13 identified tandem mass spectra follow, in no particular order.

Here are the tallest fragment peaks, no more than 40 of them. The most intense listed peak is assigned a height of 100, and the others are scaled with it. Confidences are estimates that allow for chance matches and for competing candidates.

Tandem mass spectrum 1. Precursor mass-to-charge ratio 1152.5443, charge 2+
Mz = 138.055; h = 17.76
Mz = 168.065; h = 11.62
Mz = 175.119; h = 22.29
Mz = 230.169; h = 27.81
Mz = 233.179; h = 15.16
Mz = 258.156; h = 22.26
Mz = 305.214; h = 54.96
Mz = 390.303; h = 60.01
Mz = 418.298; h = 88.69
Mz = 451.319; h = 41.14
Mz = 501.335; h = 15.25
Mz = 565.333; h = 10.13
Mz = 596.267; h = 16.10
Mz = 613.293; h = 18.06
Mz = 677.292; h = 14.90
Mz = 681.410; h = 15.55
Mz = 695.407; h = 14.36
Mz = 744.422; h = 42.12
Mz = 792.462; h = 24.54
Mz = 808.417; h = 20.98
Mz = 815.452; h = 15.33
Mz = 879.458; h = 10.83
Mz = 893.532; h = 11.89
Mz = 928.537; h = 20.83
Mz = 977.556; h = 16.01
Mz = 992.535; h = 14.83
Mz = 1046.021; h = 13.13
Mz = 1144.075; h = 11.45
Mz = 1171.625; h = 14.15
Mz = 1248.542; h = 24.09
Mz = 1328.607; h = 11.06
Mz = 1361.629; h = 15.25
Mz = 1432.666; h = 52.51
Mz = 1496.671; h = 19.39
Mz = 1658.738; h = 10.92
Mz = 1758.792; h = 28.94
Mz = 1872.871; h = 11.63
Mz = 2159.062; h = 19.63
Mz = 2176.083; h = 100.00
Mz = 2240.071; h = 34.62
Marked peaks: {"175.119": "y1", "677.292": "y5", "1496.671": "y13", "418.298": "b1", "565.333": "b2", "808.417": "b4", "879.458": "b5", "992.535": "b6", "258.156": "y2-CH4SO", "613.293": "y5-CH4SO", "1248.542": "y11-CH4SO", "1361.629": "y12-CH4SO", "1432.666": "y13-CH4SO", "501.335": "b2-CH4SO", "744.422": "b4-CH4SO", "815.452": "b5-CH4SO", "928.537": "b6-CH4SO", "1171.625": "b8-CH4SO", "390.303": "a1", "305.214": "intact tag"}
Peptide call: [+304.2071]-IM[+15.9949]QDAINEFSGTPEEM[+15.9949]R
Assignment confidence: good
Chemical formula: C90[13C]7H155N23[15N]2O35S2
Bonds covered: 7 of 16

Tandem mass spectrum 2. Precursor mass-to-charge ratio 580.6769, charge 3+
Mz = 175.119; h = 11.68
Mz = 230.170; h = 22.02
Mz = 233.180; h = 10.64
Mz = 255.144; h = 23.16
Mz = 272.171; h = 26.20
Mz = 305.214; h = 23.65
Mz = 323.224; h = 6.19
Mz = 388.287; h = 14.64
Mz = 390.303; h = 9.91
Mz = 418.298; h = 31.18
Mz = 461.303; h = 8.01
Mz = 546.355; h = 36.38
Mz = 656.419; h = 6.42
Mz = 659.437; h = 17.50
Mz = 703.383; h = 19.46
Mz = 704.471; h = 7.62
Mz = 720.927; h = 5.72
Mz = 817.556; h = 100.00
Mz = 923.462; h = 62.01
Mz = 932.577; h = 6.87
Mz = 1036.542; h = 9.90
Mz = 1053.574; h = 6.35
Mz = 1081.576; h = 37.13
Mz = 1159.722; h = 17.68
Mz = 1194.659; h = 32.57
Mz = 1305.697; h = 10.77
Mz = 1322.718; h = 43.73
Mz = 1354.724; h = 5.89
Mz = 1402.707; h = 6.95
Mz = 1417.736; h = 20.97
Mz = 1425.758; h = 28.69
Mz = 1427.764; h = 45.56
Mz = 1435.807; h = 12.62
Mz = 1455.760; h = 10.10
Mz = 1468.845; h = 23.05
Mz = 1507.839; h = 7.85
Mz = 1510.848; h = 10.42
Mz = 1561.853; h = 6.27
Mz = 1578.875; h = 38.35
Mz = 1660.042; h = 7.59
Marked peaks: {"175.119": "y1", "272.171": "y2", "704.471": "y3", "817.556": "y4", "932.577": "y5", "1081.576": "y6", "1194.659": "y7", "1322.718": "y8", "418.298": "b1", "546.355": "b2", "659.437": "b3", "923.462": "b5", "1036.542": "b6", "1468.845": "b7", "255.144": "y2-NH3", "1305.697": "y8-NH3", "390.303": "a1", "305.214": "intact tag"}
Peptide call: [+304.2071]-LQIC[+45.9877]DIK[+304.2071]PR
Assignment confidence: good

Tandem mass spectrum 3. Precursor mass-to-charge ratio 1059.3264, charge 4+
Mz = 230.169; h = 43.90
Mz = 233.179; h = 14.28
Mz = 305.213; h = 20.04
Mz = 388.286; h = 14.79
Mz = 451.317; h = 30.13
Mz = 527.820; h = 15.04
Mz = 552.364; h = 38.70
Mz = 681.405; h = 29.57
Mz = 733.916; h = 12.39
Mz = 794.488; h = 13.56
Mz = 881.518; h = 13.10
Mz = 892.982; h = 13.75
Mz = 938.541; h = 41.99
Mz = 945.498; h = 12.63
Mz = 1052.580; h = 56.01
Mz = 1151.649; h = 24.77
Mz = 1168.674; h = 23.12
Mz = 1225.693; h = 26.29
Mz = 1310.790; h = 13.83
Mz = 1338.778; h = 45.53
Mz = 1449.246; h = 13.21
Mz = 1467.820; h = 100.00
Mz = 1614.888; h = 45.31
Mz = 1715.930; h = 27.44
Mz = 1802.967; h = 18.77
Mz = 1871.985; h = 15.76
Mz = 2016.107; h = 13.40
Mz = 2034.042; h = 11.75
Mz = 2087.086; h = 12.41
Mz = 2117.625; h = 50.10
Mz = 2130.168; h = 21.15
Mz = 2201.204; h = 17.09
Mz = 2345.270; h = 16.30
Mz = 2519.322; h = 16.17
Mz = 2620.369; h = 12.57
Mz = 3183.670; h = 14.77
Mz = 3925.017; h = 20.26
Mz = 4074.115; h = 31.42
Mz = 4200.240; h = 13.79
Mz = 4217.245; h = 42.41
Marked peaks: {"451.317": "y1", "552.364": "y2", "681.405": "y3", "794.488": "y4", "881.518": "y5", "938.541": "y6", "1052.580": "y7", "1151.649": "y8", "2130.168": "y14", "2201.204": "y15", "2345.270": "y17", "2519.322": "y19", "2620.369": "y20", "527.820": "b4++", "1168.674": "b5", "1225.693": "b6", "1338.778": "b7", "1467.820": "b8", "1614.888": "b9", "1715.930": "b10", "1802.967": "b11", "945.498": "b12++", "2034.042": "b14", "892.982": "b11-H2O++", "1871.985": "b12-H2O", "2087.086": "b15-H2O", "1310.790": "a7", "2117.625": "precursor++", "305.213": "intact tag"}
Peptide call: [+304.2071]-TK[+304.2071]SENGLEFTSSGSANTETTK[+304.2071]VNGSLETK[+304.2071]
Assignment confidence: firm
Chemical formula: C156[13C]28H305N39[15N]8O64
Bonds covered: 19 of 28

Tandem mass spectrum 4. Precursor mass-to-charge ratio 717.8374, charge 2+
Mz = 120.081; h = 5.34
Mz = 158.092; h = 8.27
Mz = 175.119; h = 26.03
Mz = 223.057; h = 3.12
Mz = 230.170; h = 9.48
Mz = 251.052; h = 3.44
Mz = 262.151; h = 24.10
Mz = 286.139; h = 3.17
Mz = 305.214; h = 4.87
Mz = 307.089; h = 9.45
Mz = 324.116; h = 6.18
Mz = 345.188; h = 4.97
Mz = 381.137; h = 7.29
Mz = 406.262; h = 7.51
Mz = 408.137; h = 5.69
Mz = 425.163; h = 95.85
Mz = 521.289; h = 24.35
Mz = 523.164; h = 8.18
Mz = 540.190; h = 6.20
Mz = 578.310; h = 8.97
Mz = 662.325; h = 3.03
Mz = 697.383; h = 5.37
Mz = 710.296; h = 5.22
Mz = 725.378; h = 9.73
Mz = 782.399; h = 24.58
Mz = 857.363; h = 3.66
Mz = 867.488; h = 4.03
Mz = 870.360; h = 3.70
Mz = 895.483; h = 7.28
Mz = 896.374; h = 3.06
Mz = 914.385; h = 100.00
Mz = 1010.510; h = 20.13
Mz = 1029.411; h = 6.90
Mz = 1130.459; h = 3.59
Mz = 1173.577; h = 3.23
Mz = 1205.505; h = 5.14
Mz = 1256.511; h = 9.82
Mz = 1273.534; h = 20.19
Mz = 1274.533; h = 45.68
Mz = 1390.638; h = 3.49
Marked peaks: {"175.119": "y1", "324.116": "y2", "425.163": "y3", "540.190": "y4", "710.296": "y6", "857.363": "y7", "914.385": "y8", "1029.411": "y9", "406.262": "b1", "521.289": "b2", "578.310": "b3", "725.378": "b4", "782.399": "b5", "895.483": "b6", "1010.510": "b7", "158.092": "y1-NH3", "307.089": "y2-NH3", "408.137": "y3-NH3", "523.164": "y4-NH3", "896.374": "y8-H2O", "697.383": "a4", "867.488": "a6", "223.057": "internal-TC[+45.9877]-CO", "251.052": "internal-TC[+45.9877]", "286.139": "internal-GID", "120.081": "F immonium", "305.214": "intact tag"}
Peptide call: [+304.2071]-TDGFGIDTC[+45.9877]R
Assignment confidence: good

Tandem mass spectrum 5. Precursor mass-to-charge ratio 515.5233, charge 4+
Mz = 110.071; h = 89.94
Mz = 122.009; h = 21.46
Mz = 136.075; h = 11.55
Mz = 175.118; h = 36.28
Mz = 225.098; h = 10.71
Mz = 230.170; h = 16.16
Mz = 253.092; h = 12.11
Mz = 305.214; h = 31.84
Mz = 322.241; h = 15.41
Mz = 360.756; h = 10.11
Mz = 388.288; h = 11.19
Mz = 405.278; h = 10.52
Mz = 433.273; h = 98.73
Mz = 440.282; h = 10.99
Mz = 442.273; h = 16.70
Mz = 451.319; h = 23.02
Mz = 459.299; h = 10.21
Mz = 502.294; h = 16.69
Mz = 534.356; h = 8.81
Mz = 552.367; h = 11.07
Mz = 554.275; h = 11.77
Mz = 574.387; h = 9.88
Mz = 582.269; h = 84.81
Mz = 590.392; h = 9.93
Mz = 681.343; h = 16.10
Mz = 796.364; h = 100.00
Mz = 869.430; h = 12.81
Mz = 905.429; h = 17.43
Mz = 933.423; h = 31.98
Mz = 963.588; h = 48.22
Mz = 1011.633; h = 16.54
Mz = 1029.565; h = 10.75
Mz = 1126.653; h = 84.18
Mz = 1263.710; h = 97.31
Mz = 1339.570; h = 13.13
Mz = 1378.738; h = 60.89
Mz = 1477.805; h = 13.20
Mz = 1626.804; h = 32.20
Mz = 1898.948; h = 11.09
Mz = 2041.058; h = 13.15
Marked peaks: {"175.118": "y1", "360.756": "y3++", "963.588": "y5", "1126.653": "y6", "1263.710": "y7", "1378.738": "y8", "1477.805": "y9", "1626.804": "y10", "433.273": "b1", "582.269": "b2", "681.343": "b3", "796.364": "b4", "933.423": "b5", "1339.570": "b8", "590.392": "y2-NH3", "405.278": "a1", "554.275": "a2", "905.429": "a5", "225.098": "internal-DH-CO", "253.092": "internal-DH", "110.071": "H immonium", "136.075": "Y immonium", "305.214": "intact tag"}
Peptide call: [+304.2071]-QC[+45.9877]VDHYNEIK[+304.2071]R
Assignment confidence: good

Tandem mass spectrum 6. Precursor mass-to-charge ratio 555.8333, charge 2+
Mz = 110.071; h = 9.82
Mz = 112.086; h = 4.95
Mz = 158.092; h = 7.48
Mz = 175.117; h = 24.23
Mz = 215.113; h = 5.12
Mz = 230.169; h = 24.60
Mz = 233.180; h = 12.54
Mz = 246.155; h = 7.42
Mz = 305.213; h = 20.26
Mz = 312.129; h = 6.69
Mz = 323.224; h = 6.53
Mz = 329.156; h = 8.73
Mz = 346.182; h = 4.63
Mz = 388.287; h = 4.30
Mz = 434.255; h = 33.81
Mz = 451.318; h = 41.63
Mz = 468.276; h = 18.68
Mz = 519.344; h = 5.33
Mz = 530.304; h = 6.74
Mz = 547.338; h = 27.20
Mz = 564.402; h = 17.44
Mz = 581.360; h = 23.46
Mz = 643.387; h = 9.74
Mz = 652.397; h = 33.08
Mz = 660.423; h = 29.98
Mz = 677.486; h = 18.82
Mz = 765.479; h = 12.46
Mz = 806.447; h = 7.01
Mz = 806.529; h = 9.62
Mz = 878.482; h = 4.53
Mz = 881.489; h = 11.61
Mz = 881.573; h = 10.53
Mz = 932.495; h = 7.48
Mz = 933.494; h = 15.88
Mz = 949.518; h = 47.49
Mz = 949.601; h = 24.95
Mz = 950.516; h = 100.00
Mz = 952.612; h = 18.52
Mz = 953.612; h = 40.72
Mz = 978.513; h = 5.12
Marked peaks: {"175.117": "y1", "346.182": "y3", "530.304": "y5", "643.387": "y6", "468.276": "b1", "581.360": "b2", "652.397": "b3", "765.479": "b4", "158.092": "y1-NH3", "215.113": "y2-NH3", "329.156": "y3-NH3", "112.086": "R-NH3 immonium", "305.213": "intact tag"}
Peptide call: [+304.2071]-YLALNGR
Assignment confidence: firm
Chemical formula: C44[13C]7H84N12[15N]2O13
Bonds covered: 5 of 6

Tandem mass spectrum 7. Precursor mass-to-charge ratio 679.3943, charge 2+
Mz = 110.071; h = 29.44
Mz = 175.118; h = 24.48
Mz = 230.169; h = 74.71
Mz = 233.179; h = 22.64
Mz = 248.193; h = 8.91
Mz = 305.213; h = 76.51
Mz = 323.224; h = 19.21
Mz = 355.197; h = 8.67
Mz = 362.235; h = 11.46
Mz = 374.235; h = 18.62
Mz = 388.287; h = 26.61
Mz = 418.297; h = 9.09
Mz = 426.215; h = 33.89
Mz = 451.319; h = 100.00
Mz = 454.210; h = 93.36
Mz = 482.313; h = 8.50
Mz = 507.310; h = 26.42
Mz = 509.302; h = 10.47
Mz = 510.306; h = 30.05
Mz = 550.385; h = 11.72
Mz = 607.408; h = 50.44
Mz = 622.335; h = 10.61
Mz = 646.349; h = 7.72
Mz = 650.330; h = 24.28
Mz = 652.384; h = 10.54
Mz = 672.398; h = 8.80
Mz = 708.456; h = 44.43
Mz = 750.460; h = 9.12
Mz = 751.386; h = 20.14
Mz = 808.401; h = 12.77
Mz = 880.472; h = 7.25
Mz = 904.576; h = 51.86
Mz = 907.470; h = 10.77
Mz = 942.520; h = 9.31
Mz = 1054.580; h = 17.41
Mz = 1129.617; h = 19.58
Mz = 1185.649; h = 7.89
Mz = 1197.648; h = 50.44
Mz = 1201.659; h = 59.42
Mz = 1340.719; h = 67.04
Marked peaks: {"451.319": "y1", "550.385": "y2", "607.408": "y3", "708.456": "y4", "904.576": "y6", "454.210": "b1", "650.330": "b3", "808.401": "b5", "907.470": "b6", "426.215": "a1", "622.335": "a3", "355.197": "internal-PVTG", "305.213": "intact tag"}
Peptide call: [+304.2071]-C[+45.9877]PVTGVK[+304.2071]
Assignment confidence: good

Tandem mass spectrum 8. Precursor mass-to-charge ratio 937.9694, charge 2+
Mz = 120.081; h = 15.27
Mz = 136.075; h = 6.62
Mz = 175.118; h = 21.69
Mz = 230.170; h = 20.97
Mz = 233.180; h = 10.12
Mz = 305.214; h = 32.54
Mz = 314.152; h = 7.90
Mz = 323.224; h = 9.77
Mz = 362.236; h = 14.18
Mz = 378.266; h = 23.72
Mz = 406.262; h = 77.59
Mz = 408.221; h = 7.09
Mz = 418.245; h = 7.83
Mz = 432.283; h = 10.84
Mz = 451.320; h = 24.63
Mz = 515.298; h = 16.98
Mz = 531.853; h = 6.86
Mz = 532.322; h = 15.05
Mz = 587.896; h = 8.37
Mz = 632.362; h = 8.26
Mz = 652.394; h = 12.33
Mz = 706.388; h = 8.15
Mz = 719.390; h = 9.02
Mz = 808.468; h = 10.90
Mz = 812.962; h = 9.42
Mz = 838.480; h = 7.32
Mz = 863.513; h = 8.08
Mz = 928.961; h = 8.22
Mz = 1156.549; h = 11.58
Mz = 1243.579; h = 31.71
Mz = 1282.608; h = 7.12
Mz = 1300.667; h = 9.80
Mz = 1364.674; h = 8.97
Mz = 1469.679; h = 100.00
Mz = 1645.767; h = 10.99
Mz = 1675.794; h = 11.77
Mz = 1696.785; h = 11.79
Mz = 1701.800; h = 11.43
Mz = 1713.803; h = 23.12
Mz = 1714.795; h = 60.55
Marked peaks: {"175.118": "y1", "532.322": "y4", "706.388": "y6", "1156.549": "y10", "1243.579": "y11", "1469.679": "y13", "406.262": "b1", "632.362": "b3", "719.390": "b4", "418.245": "y3-NH3", "515.298": "y4-NH3", "378.266": "a1", "928.961": "precursor-H2O++", "120.081": "F immonium", "305.214": "intact tag"}
Peptide call: [+304.2071]-TPESTC[+45.9877]SLSSPFLR
Assignment confidence: good

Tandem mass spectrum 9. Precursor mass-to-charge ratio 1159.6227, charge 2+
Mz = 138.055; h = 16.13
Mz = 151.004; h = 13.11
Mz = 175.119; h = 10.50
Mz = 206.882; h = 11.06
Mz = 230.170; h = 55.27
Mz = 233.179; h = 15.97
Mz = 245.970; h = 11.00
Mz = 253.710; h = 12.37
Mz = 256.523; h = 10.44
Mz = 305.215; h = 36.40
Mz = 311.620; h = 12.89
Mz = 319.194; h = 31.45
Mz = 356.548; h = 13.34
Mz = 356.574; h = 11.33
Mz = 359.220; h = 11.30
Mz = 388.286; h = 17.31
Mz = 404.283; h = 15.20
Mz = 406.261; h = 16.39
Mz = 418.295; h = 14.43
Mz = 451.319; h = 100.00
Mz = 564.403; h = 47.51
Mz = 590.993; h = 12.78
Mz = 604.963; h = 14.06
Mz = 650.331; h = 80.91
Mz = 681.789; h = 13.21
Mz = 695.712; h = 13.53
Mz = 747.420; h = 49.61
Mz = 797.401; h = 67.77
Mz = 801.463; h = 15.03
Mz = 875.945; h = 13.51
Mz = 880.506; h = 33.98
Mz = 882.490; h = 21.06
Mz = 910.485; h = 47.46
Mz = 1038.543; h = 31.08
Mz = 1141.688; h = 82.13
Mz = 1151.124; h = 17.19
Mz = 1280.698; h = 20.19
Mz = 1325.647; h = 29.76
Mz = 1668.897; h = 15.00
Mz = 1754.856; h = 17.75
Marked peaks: {"451.319": "y1", "564.403": "y2", "880.506": "y5", "1280.698": "y9", "1668.897": "y12", "406.261": "b1", "650.331": "b3", "797.401": "b4", "910.485": "b5", "1038.543": "b6", "1325.647": "b9", "1754.856": "b13", "882.490": "a5", "305.215": "intact tag"}
Peptide call: [+304.2071]-TEDFIQSAEISNDLK[+304.2071]
Assignment confidence: firm
Chemical formula: C89[13C]14H166N20[15N]4O35
Bonds covered: 9 of 14

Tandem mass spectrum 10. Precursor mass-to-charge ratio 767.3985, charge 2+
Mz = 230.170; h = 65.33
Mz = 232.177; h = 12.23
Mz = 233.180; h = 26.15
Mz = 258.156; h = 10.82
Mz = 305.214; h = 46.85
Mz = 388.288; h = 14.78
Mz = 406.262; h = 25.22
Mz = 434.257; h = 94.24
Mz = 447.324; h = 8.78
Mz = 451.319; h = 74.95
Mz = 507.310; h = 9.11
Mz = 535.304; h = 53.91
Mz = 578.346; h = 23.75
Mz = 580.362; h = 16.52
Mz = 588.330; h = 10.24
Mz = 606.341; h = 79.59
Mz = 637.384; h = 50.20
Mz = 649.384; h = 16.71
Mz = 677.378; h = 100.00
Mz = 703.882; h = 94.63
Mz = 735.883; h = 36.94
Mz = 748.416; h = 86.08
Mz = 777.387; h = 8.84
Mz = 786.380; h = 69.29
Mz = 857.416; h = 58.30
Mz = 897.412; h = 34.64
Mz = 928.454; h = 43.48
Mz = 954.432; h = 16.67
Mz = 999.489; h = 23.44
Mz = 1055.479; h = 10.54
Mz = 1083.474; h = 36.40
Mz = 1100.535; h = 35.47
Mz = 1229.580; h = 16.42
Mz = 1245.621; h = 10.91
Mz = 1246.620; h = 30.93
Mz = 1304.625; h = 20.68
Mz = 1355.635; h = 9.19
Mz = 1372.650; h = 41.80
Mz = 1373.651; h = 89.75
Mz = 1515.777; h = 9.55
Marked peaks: {"451.319": "y1", "580.362": "y2", "637.384": "y3", "786.380": "y4", "857.416": "y5", "928.454": "y6", "999.489": "y7", "1100.535": "y8", "434.257": "b1", "535.304": "b2", "606.341": "b3", "677.378": "b4", "748.416": "b5", "897.412": "b6", "954.432": "b7", "1083.474": "b8", "588.330": "b3-H2O", "406.262": "a1", "507.310": "a2", "578.346": "a3", "649.384": "a4", "1055.479": "a8", "305.214": "intact tag"}
Peptide call: [+304.2071]-ETAAAC[+45.9877]GEK[+304.2071]
Assignment confidence: good

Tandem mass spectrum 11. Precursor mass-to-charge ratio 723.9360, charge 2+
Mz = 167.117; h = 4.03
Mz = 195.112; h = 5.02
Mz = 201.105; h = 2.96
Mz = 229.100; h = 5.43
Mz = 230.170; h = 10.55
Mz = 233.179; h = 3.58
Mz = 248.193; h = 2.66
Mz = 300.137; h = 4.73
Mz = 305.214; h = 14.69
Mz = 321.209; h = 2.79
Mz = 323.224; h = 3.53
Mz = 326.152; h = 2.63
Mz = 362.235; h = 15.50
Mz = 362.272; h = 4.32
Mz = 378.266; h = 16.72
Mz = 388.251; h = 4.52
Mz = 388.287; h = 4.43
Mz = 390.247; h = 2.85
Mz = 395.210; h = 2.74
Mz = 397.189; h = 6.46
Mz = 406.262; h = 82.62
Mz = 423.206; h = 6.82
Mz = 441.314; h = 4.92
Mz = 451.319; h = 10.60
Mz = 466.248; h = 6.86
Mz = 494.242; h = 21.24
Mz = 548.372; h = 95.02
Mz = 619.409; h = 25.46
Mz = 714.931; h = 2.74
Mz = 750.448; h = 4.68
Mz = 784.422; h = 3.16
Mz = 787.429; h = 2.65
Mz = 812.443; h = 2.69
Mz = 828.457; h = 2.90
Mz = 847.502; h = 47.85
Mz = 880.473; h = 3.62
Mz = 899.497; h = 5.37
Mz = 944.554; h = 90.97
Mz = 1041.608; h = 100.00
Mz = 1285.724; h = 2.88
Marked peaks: {"451.319": "y1", "548.372": "y2", "619.409": "y3", "750.448": "y4", "847.502": "y5", "944.554": "y6", "1041.608": "y7", "406.262": "b1", "828.457": "b5", "899.497": "b6", "378.266": "a1", "714.931": "precursor-H2O++", "167.117": "internal-PP-CO", "195.112": "internal-PP", "201.105": "internal-PM-CO", "229.100": "internal-PM", "300.137": "internal-PMA", "326.152": "internal-PPM", "397.189": "internal-PPMA", "423.206": "internal-PPPM", "494.242": "internal-PPPMA", "305.214": "intact tag"}
Peptide call: [+304.2071]-TPPPMAPK[+304.2071]
Assignment confidence: firm
Chemical formula: C54[13C]14H113N11[15N]4O16S
Bonds covered: 7 of 7

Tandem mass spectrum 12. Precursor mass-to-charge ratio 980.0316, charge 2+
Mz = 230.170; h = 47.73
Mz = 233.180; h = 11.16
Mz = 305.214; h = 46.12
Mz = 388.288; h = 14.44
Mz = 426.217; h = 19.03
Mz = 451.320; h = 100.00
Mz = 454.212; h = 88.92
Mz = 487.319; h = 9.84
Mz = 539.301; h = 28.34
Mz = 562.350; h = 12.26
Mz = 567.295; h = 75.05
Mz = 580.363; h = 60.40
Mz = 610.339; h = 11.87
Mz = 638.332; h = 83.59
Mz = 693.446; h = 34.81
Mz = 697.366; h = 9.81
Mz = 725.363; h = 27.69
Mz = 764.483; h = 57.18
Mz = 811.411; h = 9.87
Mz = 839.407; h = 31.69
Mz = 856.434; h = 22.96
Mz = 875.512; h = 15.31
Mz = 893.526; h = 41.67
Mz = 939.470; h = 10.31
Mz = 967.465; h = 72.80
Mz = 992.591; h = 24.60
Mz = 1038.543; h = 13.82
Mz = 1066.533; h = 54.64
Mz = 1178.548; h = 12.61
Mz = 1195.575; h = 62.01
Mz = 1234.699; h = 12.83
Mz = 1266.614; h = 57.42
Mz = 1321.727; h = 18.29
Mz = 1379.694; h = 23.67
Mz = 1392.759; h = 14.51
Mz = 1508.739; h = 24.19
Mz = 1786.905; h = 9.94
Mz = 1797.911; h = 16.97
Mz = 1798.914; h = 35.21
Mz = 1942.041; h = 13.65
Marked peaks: {"451.320": "y1", "580.363": "y2", "693.446": "y3", "764.483": "y4", "893.526": "y5", "992.591": "y6", "1234.699": "y8", "1321.727": "y9", "1392.759": "y10", "454.212": "b1", "567.295": "b2", "638.332": "b3", "725.363": "b4", "839.407": "b5", "967.465": "b6", "1066.533": "b7", "1195.575": "b8", "1266.614": "b9", "1379.694": "b10", "1508.739": "b11", "562.350": "y2-H2O", "875.512": "y5-H2O", "1178.548": "b8-NH3", "426.217": "a1", "539.301": "a2", "610.339": "a3", "697.366": "a4", "811.411": "a5", "939.470": "a6", "1038.543": "a7", "305.214": "intact tag"}
Peptide call: [+304.2071]-C[+45.9877]IASNQVEALEK[+304.2071]
Assignment confidence: good

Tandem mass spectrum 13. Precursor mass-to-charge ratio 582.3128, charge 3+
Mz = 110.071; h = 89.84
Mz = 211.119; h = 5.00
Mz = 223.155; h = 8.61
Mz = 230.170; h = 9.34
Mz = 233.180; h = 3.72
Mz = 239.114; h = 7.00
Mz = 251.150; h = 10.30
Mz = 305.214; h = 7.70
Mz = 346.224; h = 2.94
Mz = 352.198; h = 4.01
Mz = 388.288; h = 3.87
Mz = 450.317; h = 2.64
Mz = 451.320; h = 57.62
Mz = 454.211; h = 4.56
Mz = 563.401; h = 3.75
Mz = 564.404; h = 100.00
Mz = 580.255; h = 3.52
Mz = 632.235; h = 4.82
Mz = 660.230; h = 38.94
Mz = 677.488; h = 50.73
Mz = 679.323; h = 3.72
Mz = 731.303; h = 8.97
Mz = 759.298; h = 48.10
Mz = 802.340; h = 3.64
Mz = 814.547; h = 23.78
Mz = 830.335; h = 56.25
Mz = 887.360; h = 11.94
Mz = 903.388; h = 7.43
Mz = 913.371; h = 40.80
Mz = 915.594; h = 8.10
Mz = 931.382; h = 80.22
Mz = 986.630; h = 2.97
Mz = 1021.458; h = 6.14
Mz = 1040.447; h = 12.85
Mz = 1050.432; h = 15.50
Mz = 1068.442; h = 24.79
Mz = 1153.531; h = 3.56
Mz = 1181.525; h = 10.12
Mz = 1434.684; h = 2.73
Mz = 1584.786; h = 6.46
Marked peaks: {"451.320": "y1", "564.404": "y2", "677.488": "y3", "814.547": "y4", "915.594": "y5", "986.630": "y6", "454.211": "b1", "660.230": "b3", "759.298": "b4", "830.335": "b5", "931.382": "b6", "1068.442": "b7", "1181.525": "b8", "913.371": "b6-H2O", "1050.432": "b7-H2O", "632.235": "a3", "731.303": "a4", "802.340": "a5", "903.388": "a6", "1040.447": "a7", "1153.531": "a8", "211.119": "internal-TH-CO", "223.155": "internal-HL-CO", "239.114": "internal-TH", "251.150": "internal-HL", "352.198": "internal-THL", "110.071": "H immonium", "305.214": "intact tag"}
Peptide call: [+304.2071]-C[+45.9877]GC[+45.9877]VATHLLK[+304.2071]
Assignment confidence: good

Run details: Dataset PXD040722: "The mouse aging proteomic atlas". Biological source: Mus musculus. Enzyme used for proteolysis: trypsin. Instrument of acquisition: Orbitrap Fusion Lumos.